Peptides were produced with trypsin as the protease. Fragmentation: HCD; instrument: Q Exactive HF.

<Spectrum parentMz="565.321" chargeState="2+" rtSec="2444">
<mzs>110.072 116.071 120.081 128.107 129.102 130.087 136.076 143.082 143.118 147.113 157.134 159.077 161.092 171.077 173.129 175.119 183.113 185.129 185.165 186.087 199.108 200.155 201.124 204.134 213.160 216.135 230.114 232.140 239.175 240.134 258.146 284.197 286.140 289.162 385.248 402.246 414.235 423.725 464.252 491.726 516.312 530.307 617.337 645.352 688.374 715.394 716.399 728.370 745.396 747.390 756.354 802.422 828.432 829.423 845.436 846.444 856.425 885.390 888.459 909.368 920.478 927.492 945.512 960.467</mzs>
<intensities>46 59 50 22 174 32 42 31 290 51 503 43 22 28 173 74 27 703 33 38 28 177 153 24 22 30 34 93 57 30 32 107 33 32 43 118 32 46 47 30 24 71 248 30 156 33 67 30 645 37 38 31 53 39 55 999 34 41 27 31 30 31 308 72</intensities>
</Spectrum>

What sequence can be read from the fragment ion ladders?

For the precursor at m/z 565.321 in charge state 2+, the neutral mass is 1128.627 Da.

y ions, from the C-terminus, starting at water plus a proton (19.018):
y1 175.119: +156.101 = R
y2 232.140: +57.021 = G
y4 402.246: +170.106 = possibly A + V, or G + L/I
y5 530.307: +128.061 = Q
y6 617.337: +87.030 = S
y7 688.374: +71.037 = A
y8 745.396: +57.022 = G
y9 846.444: +101.048 = T
y10 945.512: +99.068 = V
Gap from the last y ion to MH+: 184.12 = possibly A + L/I

b series, N-terminal end first, starting from the mass of a proton (1.007):
b2 185.129: +184.122 = possibly A + L/I
b3 284.197: +99.068 = V
b4 385.248: +101.051 = T

The steps fix <184.122>VTGASQ<170.106>GR, where a mass stands for residues that they leave open.

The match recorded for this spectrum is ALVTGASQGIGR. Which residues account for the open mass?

- AL: calculated 184.121, observed 184.122
- GI: calculated 170.106, observed 170.106
Total: 1128.625 Da calculated, 1128.627 Da from the precursor.

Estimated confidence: high, 99%
Annotation:
175.119,y1
232.140,y2
402.246,y4
530.307,y5
617.337,y6
688.374,y7
745.396,y8
846.444,y9
423.725,y9++
945.512,y10
185.129,b2
284.197,b3
385.248,b4
728.370,y8-NH3
828.432,y9-H2O
829.423,y9-NH3
464.252,y10-H2O++
157.134,a2
159.077,internal-TG
173.129,internal-VT-CO
183.113,internal-VT-H2O
185.165,internal-LV-CO
186.087,internal-QG
201.124,internal-VT
213.160,internal-LV
230.114,internal-TGA
240.134,internal-VTG-H2O
258.146,internal-VTG